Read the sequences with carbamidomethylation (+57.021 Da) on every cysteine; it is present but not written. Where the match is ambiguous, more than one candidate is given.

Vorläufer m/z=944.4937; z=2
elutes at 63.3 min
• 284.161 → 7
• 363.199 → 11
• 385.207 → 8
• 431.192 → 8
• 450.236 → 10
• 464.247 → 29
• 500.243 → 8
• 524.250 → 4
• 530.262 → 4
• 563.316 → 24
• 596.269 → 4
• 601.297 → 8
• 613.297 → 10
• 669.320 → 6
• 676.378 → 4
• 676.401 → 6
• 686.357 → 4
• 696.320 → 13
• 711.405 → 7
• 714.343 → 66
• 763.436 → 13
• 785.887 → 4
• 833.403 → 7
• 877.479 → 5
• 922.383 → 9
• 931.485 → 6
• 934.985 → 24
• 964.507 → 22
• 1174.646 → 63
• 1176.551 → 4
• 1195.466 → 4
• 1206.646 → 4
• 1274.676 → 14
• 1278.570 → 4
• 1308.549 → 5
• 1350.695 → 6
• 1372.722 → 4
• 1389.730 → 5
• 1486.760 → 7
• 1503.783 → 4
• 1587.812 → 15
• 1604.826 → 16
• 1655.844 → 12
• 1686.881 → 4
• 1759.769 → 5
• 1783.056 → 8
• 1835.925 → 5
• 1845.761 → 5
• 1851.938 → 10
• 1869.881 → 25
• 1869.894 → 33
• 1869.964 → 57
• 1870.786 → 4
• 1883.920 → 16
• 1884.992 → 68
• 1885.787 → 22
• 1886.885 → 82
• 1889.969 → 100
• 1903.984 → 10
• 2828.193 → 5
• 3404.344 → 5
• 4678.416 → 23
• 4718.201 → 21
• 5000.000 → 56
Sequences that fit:
#1 [Acetyl]-AAVTNNTPISNSIVTSTR, very strong
Mods: acetylation on the N-terminus; Calculated mass: 1886.9698 Da; Bonds covered: 12 of 17
Fragment ions:
• 284.161 → 7 b3
• 363.199 → 11 y3
• 385.207 → 8 b4
• 431.192 → 8 internal TNNT
• 450.236 → 10 unassigned
• 464.247 → 29 y4
• 500.243 → 8 unassigned
• 524.250 → 4 unassigned
• 530.262 → 4 unassigned
• 563.316 → 24 y5
• 596.269 → 4 b6-NH3
• 601.297 → 8 unassigned
• 613.297 → 10 b6
• 669.320 → 6 unassigned
• 676.378 → 4 unassigned
• 676.401 → 6 y6
• 686.357 → 4 unassigned
• 696.320 → 13 unassigned
• 711.405 → 7 unassigned
• 714.343 → 66 b7
• 763.436 → 13 y7
• 785.887 → 4 unassigned
• 833.403 → 7 unassigned
• 877.479 → 5 y8
• 922.383 → 9 unassigned
• 931.485 → 6 unassigned
• 934.985 → 24 unassigned
• 964.507 → 22 y9
• 1174.646 → 63 y11
• 1176.551 → 4 unassigned
• 1195.466 → 4 unassigned
• 1206.646 → 4 unassigned
• 1274.676 → 14 unassigned
• 1278.570 → 4 unassigned
• 1308.549 → 5 unassigned
• 1350.695 → 6 unassigned
• 1372.722 → 4 y13-NH3
• 1389.730 → 5 y13
• 1486.760 → 7 y14-NH3
• 1503.783 → 4 y14
• 1587.812 → 15 y15-NH3
• 1604.826 → 16 y15
• 1655.844 → 12 unassigned
• 1686.881 → 4 y16-NH3
• 1759.769 → 5 unassigned
• 1783.056 → 8 unassigned
• 1835.925 → 5 unassigned
• 1845.761 → 5 unassigned
• 1851.938 → 10 unassigned
• 1869.881 → 25 unassigned
• 1869.894 → 33 unassigned
• 1869.964 → 57 unassigned
• 1870.786 → 4 unassigned
• 1883.920 → 16 unassigned
• 1884.992 → 68 unassigned
• 1885.787 → 22 unassigned
• 1886.885 → 82 unassigned
• 1889.969 → 100 unassigned
• 1903.984 → 10 unassigned
• 2828.193 → 5 unassigned
• 3404.344 → 5 unassigned
• 4678.416 → 23 unassigned
• 4718.201 → 21 unassigned
• 5000.000 → 56 unassigned

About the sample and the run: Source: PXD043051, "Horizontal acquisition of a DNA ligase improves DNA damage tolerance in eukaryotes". This sample is of Adineta vaga origin. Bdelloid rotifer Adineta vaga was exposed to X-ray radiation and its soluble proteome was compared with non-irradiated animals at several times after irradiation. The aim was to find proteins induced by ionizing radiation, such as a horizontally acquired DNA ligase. Sample details: material: whole animal soluble protein extract. Proteins were cut into peptides with trypsin. Spectra were acquired on timsTOF Pro.